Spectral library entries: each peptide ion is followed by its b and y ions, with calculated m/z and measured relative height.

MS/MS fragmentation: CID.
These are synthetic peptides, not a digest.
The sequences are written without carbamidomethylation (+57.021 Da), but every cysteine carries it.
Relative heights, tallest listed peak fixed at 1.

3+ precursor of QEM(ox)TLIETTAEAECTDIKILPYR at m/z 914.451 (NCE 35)
(331.205 m/z, 0.01) y5²⁺
(338.182 m/z, 0.01) y2
(395.253 m/z, 0.01) y6²⁺
(405.144 m/z, 0.01) b3
(435.235 m/z, 0.12) y3
(451.795 m/z, 0.09) y7²⁺
(506.192 m/z, 0.02) b4
(509.308 m/z, 0.01) y8²⁺
(548.319 m/z, 0.13) y4
(619.276 m/z, 0.05) b5
(639.847 m/z, 0.05) y10²⁺
(661.403 m/z, 0.10) y5
(704.369 m/z, 0.06) y11²⁺
(732.360 m/z, 0.05) b6
(739.887 m/z, 0.12) y12²⁺
(789.498 m/z, 0.07) y6
(804.409 m/z, 0.08) y13²⁺
(839.927 m/z, 0.18) y14²⁺
(861.402 m/z, 0.06) b7
(890.451 m/z, 0.17) y15²⁺
(902.582 m/z, 0.32) y7
(940.975 m/z, 0.26) y16²⁺
(962.450 m/z, 0.01) b8
(1005.496 m/z, 0.84) y17²⁺
(1017.609 m/z, 0.03) y8
(1062.038 m/z, 1.00) y18²⁺
(1097.516 m/z, 0.01) b19²⁺
(1118.580 m/z, 0.18) y19²⁺
(1118.657 m/z, 0.18) y9
(1169.104 m/z, 0.07) y20²⁺
(1202.585 m/z, 0.02) b21²⁺
(1242.622 m/z, 0.18) y21²⁺
(1263.577 m/z, 0.01) b11
(1278.688 m/z, 0.02) y10
(1284.116 m/z, 0.01) b22²⁺
(1334.614 m/z, 0.01) b12
(1407.730 m/z, 0.01) y11
(1463.657 m/z, 0.01) b13
(1478.767 m/z, 0.01) y12
(1607.810 m/z, 0.01) y13
(1623.688 m/z, 0.01) b14
(1839.762 m/z, 0.01) b16

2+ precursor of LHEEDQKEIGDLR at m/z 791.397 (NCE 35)
(251.150 m/z, 0.17) b2
(288.203 m/z, 0.74) y2
(376.664 m/z, 0.02) b6²⁺
(380.193 m/z, 0.11) b3
(403.230 m/z, 0.02) y3
(460.251 m/z, 0.11) y4
(509.235 m/z, 0.07) b4
(537.283 m/z, 0.06) y9²⁺
(573.336 m/z, 0.24) y5
(590.286 m/z, 0.02) b10²⁺
(624.262 m/z, 0.40) b5
(666.326 m/z, 0.15) y11²⁺
(702.378 m/z, 0.22) y6
(704.341 m/z, 0.02) b12²⁺
(734.855 m/z, 0.32) y12²⁺
(752.321 m/z, 0.15) b6
(830.473 m/z, 0.11) y7
(880.416 m/z, 0.17) b7
(958.532 m/z, 0.36) y8
(1009.458 m/z, 0.11) b8
(1073.559 m/z, 0.18) y9
(1122.543 m/z, 0.19) b9
(1179.564 m/z, 0.03) b10
(1202.601 m/z, 0.23) y10
(1294.591 m/z, 1.00) b11
(1331.644 m/z, 0.35) y11
(1407.675 m/z, 0.05) b12

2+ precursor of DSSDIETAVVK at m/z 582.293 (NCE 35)
(203.066 m/z, 0.10) b2
(246.181 m/z, 0.15) y2
(290.098 m/z, 0.03) b3
(345.250 m/z, 0.11) y3
(380.234 m/z, 0.04) y7²⁺
(405.125 m/z, 0.17) b4
(416.287 m/z, 0.13) y4
(481.264 m/z, 0.17) y9²⁺
(517.334 m/z, 0.24) y5
(518.209 m/z, 0.54) b5
(524.780 m/z, 0.04) y10²⁺
(646.377 m/z, 1.00) y6
(647.252 m/z, 0.31) b6
(748.300 m/z, 0.07) b7
(759.461 m/z, 0.32) y7
(819.337 m/z, 0.10) b8
(874.488 m/z, 0.24) y8
(918.405 m/z, 0.24) b9
(961.520 m/z, 0.45) y9
(1017.474 m/z, 0.19) b10

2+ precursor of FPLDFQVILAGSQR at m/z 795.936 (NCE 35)
(245.128 m/z, 0.03) b2
(303.178 m/z, 0.03) y2
(358.213 m/z, 0.05) b3
(390.210 m/z, 0.09) y3
(422.256 m/z, 0.01) y8²⁺
(447.231 m/z, 0.55) y4
(473.239 m/z, 0.32) b4
(486.285 m/z, 0.01) y9²⁺
(518.268 m/z, 0.70) y5
(617.333 m/z, 0.01) y11²⁺
(620.308 m/z, 0.11) b5
(631.352 m/z, 0.79) y6
(673.875 m/z, 0.03) y12²⁺
(722.401 m/z, 0.50) y13²⁺
(744.436 m/z, 1.00) y7
(748.366 m/z, 0.27) b6
(843.505 m/z, 0.66) y8
(847.435 m/z, 0.27) b7
(960.519 m/z, 0.28) b8
(971.563 m/z, 0.57) y9
(1073.603 m/z, 0.23) b9
(1118.632 m/z, 0.52) y10
(1144.640 m/z, 0.19) b10
(1201.662 m/z, 0.05) b11
(1233.659 m/z, 0.44) y11
(1288.694 m/z, 0.01) b12
(1346.743 m/z, 0.26) y12
(1416.752 m/z, 0.02) b13
(1443.795 m/z, 0.01) y13

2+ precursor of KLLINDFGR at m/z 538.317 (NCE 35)
(175.119 m/z, 0.03) y1
(232.140 m/z, 0.02) y2
(242.186 m/z, 0.09) b2
(247.622 m/z, 0.01) y4²⁺
(304.643 m/z, 0.01) y5²⁺
(355.270 m/z, 0.09) b3
(361.185 m/z, 0.01) y6²⁺
(379.209 m/z, 0.71) y3
(417.727 m/z, 0.01) y7²⁺
(451.261 m/z, 0.02) b8²⁺
(468.354 m/z, 0.14) b4
(474.269 m/z, 0.02) y8²⁺
(494.236 m/z, 0.08) y4
(582.397 m/z, 0.02) b5
(608.279 m/z, 0.44) y5
(697.424 m/z, 0.53) b6
(721.363 m/z, 0.49) y6
(834.447 m/z, 1.00) y7
(844.493 m/z, 0.02) b7
(901.514 m/z, 0.02) b8
(947.531 m/z, 0.62) y8

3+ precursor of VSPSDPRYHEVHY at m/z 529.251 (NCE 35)
(160.074 m/z, 0.01) y2²⁺
(182.081 m/z, 0.01) y1
(187.108 m/z, 0.04) b2
(274.129 m/z, 0.01) y4²⁺
(284.160 m/z, 0.01) b3
(319.140 m/z, 0.01) y2
(342.659 m/z, 0.01) y5²⁺
(370.190 m/z, 0.01) b7²⁺
(371.193 m/z, 0.01) b4
(418.208 m/z, 0.01) y3
(424.190 m/z, 0.01) y6²⁺
(451.722 m/z, 0.01) b8²⁺
(486.219 m/z, 0.11) b5
(502.241 m/z, 0.01) y7²⁺
(520.251 m/z, 0.01) b9²⁺
(547.251 m/z, 0.01) y4
(550.767 m/z, 1.00) y8²⁺
(583.272 m/z, 0.01) b6
(584.773 m/z, 0.01) b10²⁺
(608.281 m/z, 0.01) y9²⁺
(634.307 m/z, 0.01) b11²⁺
(651.797 m/z, 0.01) y10²⁺
(684.310 m/z, 0.01) y5
(700.323 m/z, 0.48) y11²⁺
(702.836 m/z, 0.01) b12²⁺
(739.373 m/z, 0.01) b7
(743.839 m/z, 0.03) y12²⁺
(847.373 m/z, 0.01) y6
(1003.474 m/z, 0.01) y7
(1100.527 m/z, 0.01) y8
(1168.538 m/z, 0.01) b10

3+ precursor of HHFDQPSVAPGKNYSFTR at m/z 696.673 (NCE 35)
(212.121 m/z, 0.01) y3²⁺
(269.114 m/z, 0.01) b4²⁺
(275.125 m/z, 0.10) b2
(276.167 m/z, 0.02) y2
(333.143 m/z, 0.01) b5²⁺
(337.169 m/z, 0.01) y5²⁺
(381.670 m/z, 0.01) b6²⁺
(394.190 m/z, 0.01) y6²⁺
(422.194 m/z, 0.02) b3
(423.235 m/z, 0.01) y3
(425.186 m/z, 0.03) b7²⁺
(458.238 m/z, 0.02) y7²⁺
(474.720 m/z, 0.03) b8²⁺
(486.749 m/z, 0.02) y8²⁺
(510.238 m/z, 0.08) b9²⁺
(510.267 m/z, 0.08) y4
(535.275 m/z, 0.24) y9²⁺
(537.220 m/z, 0.07) b4
(558.765 m/z, 0.02) b10²⁺
(570.793 m/z, 0.08) y10²⁺
(587.275 m/z, 0.02) b11²⁺
(620.328 m/z, 0.02) y11²⁺
(651.323 m/z, 1.00) b12²⁺
(665.279 m/z, 0.11) b5
(673.330 m/z, 0.05) y5
(708.344 m/z, 0.01) b13²⁺
(712.370 m/z, 0.08) y13²⁺
(762.332 m/z, 0.01) b6
(776.399 m/z, 0.11) y14²⁺
(787.373 m/z, 0.09) y6
(833.913 m/z, 0.17) y15²⁺
(849.364 m/z, 0.02) b7
(906.926 m/z, 0.01) b16²⁺
(907.447 m/z, 0.82) y16²⁺
(915.468 m/z, 0.02) y7
(948.432 m/z, 0.05) b8
(957.450 m/z, 0.01) b17²⁺
(972.490 m/z, 0.04) y8
(975.977 m/z, 0.06) y17²⁺
(1019.469 m/z, 0.15) b9
(1069.542 m/z, 0.27) y9
(1116.522 m/z, 0.01) b10
(1140.580 m/z, 0.06) y10
(1173.544 m/z, 0.01) b11
(1239.648 m/z, 0.01) y11
(1301.639 m/z, 0.01) b12
(1326.680 m/z, 0.01) y12
(1423.733 m/z, 0.01) y13
(1551.791 m/z, 0.01) y14

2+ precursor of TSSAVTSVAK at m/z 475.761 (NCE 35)
(147.113 m/z, 0.02) y1
(189.087 m/z, 0.28) b2
(218.150 m/z, 0.04) y2
(253.153 m/z, 0.01) y5²⁺
(276.119 m/z, 0.06) b3
(302.687 m/z, 0.04) y6²⁺
(317.218 m/z, 0.02) y3
(338.205 m/z, 0.01) y7²⁺
(347.156 m/z, 0.12) b4
(381.721 m/z, 0.10) y8²⁺
(404.250 m/z, 0.12) y4
(425.237 m/z, 0.05) y9²⁺
(446.225 m/z, 0.22) b5
(505.298 m/z, 0.53) y5
(547.272 m/z, 0.05) b6
(604.366 m/z, 0.55) y6
(634.304 m/z, 0.01) b7
(675.404 m/z, 0.45) y7
(733.373 m/z, 0.03) b8
(762.436 m/z, 1.00) y8
(804.410 m/z, 0.04) b9
(849.468 m/z, 0.06) y9

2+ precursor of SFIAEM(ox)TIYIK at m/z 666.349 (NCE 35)
(235.108 m/z, 0.23) b2
(260.197 m/z, 0.12) y2
(348.192 m/z, 0.27) b3
(419.229 m/z, 0.13) b4
(423.260 m/z, 0.83) y3
(457.239 m/z, 0.03) y7²⁺
(492.757 m/z, 0.02) y8²⁺
(536.344 m/z, 0.20) y4
(548.271 m/z, 0.08) b5
(549.299 m/z, 1.00) y9²⁺
(622.833 m/z, 0.04) y10²⁺
(637.392 m/z, 0.16) y5
(695.307 m/z, 0.06) b6
(784.427 m/z, 0.22) y6
(796.355 m/z, 0.12) b7
(909.439 m/z, 0.37) b8
(913.470 m/z, 0.44) y7
(984.507 m/z, 0.98) y8
(1072.502 m/z, 0.21) b9
(1097.591 m/z, 0.34) y9
(1185.586 m/z, 0.47) b10

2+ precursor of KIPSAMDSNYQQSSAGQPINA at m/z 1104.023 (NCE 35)
(317.182 m/z, 0.01) y3
(339.239 m/z, 0.01) b3
(414.235 m/z, 0.55) y4
(426.271 m/z, 0.01) b4
(497.308 m/z, 0.01) b5
(542.293 m/z, 0.04) y5
(554.261 m/z, 0.02) b10²⁺
(599.315 m/z, 0.05) y6
(618.290 m/z, 0.01) b11²⁺
(628.349 m/z, 0.04) b6
(670.352 m/z, 0.07) y7
(682.319 m/z, 0.01) b12²⁺
(743.376 m/z, 0.14) b7
(757.384 m/z, 0.07) y8
(769.351 m/z, 0.02) b14²⁺
(830.408 m/z, 0.04) b8
(833.380 m/z, 0.02) b16²⁺
(844.416 m/z, 0.13) y9
(897.410 m/z, 0.17) b17²⁺
(944.451 m/z, 0.08) b9
(945.936 m/z, 0.06) b18²⁺
(972.474 m/z, 0.11) y10
(1002.478 m/z, 0.51) b19²⁺
(1059.500 m/z, 0.39) b20²⁺
(1107.514 m/z, 0.01) b10
(1235.573 m/z, 0.17) b11
(1263.596 m/z, 0.06) y12
(1363.631 m/z, 0.22) b12
(1377.639 m/z, 0.02) y13
(1450.663 m/z, 0.15) b13
(1464.671 m/z, 0.08) y14
(1537.695 m/z, 0.13) b14
(1579.698 m/z, 0.03) y15
(1608.732 m/z, 0.20) b15
(1665.754 m/z, 0.08) b16
(1710.739 m/z, 0.01) y16
(1781.776 m/z, 0.02) y17
(1793.812 m/z, 1.00) b17
(1868.808 m/z, 0.01) y18
(1890.865 m/z, 0.01) b18
(1965.861 m/z, 0.15) y19

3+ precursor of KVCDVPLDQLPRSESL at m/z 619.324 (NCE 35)
(219.134 m/z, 0.04) y2
(228.171 m/z, 0.01) b2
(301.652 m/z, 0.01) b5²⁺
(344.685 m/z, 0.10) y6²⁺
(348.177 m/z, 0.01) y3
(350.178 m/z, 0.01) b6²⁺
(388.201 m/z, 0.01) b3
(401.227 m/z, 0.02) y7²⁺
(406.720 m/z, 0.01) b7²⁺
(435.209 m/z, 0.01) y4
(464.234 m/z, 0.02) b8²⁺
(465.256 m/z, 0.04) y8²⁺
(503.228 m/z, 0.01) b4
(522.770 m/z, 0.03) y9²⁺
(528.263 m/z, 0.13) b9²⁺
(579.312 m/z, 0.01) y10²⁺
(584.805 m/z, 1.00) b10²⁺
(591.310 m/z, 0.02) y5
(602.297 m/z, 0.18) b5
(627.838 m/z, 0.02) y11²⁺
(633.332 m/z, 0.01) b11²⁺
(677.372 m/z, 0.01) y12²⁺
(688.362 m/z, 0.83) y6
(699.349 m/z, 0.01) b6
(711.382 m/z, 0.05) b12²⁺
(734.886 m/z, 0.01) y13²⁺
(801.446 m/z, 0.08) y7
(812.433 m/z, 0.04) b7
(814.901 m/z, 0.01) y14²⁺
(819.419 m/z, 0.38) b14²⁺
(862.935 m/z, 0.38) b15²⁺
(927.460 m/z, 0.03) b8
(929.505 m/z, 0.03) y8
(1044.532 m/z, 0.01) y9
(1055.519 m/z, 0.05) b9
(1168.603 m/z, 0.05) b10

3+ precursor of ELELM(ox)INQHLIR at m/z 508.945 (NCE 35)
(175.119 m/z, 0.01) y1
(201.147 m/z, 0.01) y3²⁺
(243.134 m/z, 0.02) b2
(269.677 m/z, 0.02) y4²⁺
(288.203 m/z, 0.01) y2
(333.706 m/z, 0.03) y5²⁺
(372.177 m/z, 0.01) b3
(390.727 m/z, 0.60) y6²⁺
(401.287 m/z, 0.02) y3
(447.269 m/z, 1.00) y7²⁺
(485.261 m/z, 0.02) b4
(520.787 m/z, 0.89) y8²⁺
(538.346 m/z, 0.01) y4
(562.774 m/z, 0.01) b9²⁺
(577.329 m/z, 0.42) y9²⁺
(619.316 m/z, 0.01) b10²⁺
(641.850 m/z, 0.29) y10²⁺
(698.392 m/z, 0.01) y11²⁺
(745.380 m/z, 0.01) b6
(780.448 m/z, 0.01) y6
(859.423 m/z, 0.01) b7